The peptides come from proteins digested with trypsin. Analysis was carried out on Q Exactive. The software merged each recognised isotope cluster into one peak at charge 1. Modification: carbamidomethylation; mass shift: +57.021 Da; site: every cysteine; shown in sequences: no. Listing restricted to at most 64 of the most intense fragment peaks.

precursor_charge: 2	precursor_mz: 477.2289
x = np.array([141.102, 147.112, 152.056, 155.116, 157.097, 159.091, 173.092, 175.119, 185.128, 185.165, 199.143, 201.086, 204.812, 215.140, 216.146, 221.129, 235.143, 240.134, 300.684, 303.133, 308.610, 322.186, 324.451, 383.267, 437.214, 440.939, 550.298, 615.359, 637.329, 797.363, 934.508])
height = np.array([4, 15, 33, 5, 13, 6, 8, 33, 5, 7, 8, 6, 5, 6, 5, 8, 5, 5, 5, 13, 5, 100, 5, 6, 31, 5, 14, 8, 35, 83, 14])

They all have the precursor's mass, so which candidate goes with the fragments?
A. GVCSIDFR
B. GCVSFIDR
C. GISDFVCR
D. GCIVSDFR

Candidate A: GVCSIDFR.

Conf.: almost certain, 99%
Interpreted peaks: 322.186 = y2, 797.363 = y6, 637.329 = y5, 175.119 = y1, 437.214 = y3, 550.298 = y4, 157.097 = b2